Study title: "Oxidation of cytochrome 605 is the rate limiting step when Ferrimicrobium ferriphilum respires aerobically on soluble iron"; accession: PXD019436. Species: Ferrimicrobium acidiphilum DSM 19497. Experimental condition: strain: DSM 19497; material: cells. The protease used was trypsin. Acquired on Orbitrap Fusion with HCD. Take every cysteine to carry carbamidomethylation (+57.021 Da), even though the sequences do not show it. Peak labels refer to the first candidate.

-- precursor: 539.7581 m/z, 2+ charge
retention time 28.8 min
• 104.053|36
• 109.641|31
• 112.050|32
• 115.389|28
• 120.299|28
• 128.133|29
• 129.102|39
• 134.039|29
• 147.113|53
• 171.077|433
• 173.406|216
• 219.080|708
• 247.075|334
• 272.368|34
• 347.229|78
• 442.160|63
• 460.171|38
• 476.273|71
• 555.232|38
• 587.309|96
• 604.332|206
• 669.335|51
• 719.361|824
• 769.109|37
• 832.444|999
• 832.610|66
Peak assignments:
m/z 832.444: y7+
m/z 719.361: y6+
m/z 219.080: a2+
m/z 247.075: b2+
m/z 604.332: y5+
m/z 587.309: y5-NH3+
m/z 347.229: y3+
m/z 476.273: y4+
m/z 147.113: y1+
m/z 129.102: y1-H2O+
m/z 460.171: DQES internal
m/z 104.053: imm. M
Best match: DMLDQESLK
Conf.: near certain
Elemental formula: C44H75N11O18S; Theoretical neutral mass: 1077.5012 Da; Mass error: +0.4 ppm; Share of listed intensity explained: 76%; Backbone bonds with an ion: 6 of 8; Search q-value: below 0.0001; Protein: Large ribosomal subunit protein bL19 (rplS, A0A0D8FVM7); Specificity: one end was not made by the enzyme; Residues whose order the peaks leave open: D1-M2, S7-L8